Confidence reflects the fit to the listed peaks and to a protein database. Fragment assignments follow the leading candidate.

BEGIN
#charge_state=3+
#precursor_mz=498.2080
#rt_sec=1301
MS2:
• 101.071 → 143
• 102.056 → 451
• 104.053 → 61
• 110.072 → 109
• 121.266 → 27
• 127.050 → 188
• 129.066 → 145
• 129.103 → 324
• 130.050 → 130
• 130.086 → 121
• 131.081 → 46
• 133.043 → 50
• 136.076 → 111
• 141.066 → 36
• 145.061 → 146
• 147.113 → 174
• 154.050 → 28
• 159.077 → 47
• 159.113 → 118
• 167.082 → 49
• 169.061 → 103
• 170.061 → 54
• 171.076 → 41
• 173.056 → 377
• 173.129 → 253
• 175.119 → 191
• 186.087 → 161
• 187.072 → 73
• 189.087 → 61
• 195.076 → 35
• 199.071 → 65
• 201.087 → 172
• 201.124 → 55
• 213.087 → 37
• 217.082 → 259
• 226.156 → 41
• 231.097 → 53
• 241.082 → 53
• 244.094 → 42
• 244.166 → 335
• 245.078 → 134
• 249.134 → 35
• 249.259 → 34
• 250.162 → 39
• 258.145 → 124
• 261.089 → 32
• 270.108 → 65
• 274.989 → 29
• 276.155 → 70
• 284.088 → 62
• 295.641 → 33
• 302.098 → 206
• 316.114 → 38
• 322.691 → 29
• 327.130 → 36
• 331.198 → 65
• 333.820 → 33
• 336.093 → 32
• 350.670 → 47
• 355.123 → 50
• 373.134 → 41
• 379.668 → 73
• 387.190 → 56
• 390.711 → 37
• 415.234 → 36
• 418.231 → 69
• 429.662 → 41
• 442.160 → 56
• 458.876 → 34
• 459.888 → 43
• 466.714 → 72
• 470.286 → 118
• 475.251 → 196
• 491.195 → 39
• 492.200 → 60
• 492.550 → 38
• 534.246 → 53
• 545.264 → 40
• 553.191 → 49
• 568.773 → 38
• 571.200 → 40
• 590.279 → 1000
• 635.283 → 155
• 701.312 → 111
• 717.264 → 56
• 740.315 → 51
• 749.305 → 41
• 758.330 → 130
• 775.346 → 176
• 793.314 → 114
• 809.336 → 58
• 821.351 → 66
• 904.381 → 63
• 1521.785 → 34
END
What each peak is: imm Q at 101.071 | imm E at 102.056 | y1-H2O at 129.103 | y1-NH3 at 130.086 | a2 at 145.061 | y1 at 147.113 | b2 at 173.056 | y2-H2O at 226.156 | y2 at 244.166 | b3-H2O at 284.088 | y6^2+ at 295.641 | b3 at 302.098 | internal-DEA at 316.114 | y3 at 331.198 | y7-H2O^2+ at 350.670 | b4-H2O at 355.123 | b4 at 373.134 | y8-NH3^2+ at 379.668 | y4 at 418.231 | b5-H2O at 442.160 | y5 at 475.251 | prec-H2O^3+ at 492.200 | b6-H2O at 571.200 | y6 at 590.279 | y7-NH3 at 701.312 | y8-NH3 at 758.330 | y8 at 775.346
Putative IDs:
1. GDEASEEGQN[Deamidated]GSSPK: 0.99
Modifications: deamidation on N10
Precursor error: +4.0 ppm
Order not shown by the fragments: G1-D2, S5-E7, G8-Q9

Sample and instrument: The material is from Homo sapiens. The peptides come from proteins digested with trypsin. The fragmentation method was HCD.